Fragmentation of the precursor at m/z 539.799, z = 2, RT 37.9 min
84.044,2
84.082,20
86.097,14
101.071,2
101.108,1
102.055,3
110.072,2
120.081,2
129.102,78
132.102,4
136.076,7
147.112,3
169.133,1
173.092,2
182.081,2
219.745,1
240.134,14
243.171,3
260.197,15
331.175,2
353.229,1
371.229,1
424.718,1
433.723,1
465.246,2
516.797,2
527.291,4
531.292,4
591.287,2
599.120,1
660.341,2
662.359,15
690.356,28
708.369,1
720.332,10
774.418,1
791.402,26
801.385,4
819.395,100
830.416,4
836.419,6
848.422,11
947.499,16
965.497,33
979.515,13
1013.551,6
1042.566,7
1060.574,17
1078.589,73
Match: VPRSSYEKL 0.99
PTMs: none | Monoisotopic mass: 1077.5819 Da | Share of listed intensity explained: 64% | Protein: Ankycorbin (RAI14, Q9P0K7) | Position in protein: 784-792 | Taxon: Homo sapiens | Stretches of unproven order: P2-R3
What each peak is: 132.102 is y1, 260.197 is y2, 979.515 is y8, 353.229 is b3, 527.291 is b5, 690.356 is b6, 819.395 is b7, 947.499 is b8, 243.171 is y2-NH3, 371.229 is y3-H2O, 801.385 is b7-H2O, 465.246 is b8-H2O++, 169.133 is a2, 662.359 is a6, 791.402 is a7, 1078.589 is parent, 591.287 is internal-PRSSY, 720.332 is internal-PRSSYE, 84.044 is imm(E-H2O), 84.082 is imm(K-NH3), 86.097 is imm(L/I), 101.108 is imm(K), 102.055 is imm(E), 136.076 is imm(Y)

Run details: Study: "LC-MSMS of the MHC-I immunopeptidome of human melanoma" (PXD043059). In terms of species, the sample is from Homo sapiens. Sample details: extract: MHC class I immunoprecipitated peptides. Digestion protocol: none (no protease). Measurements were performed with orbitrap as the instrument.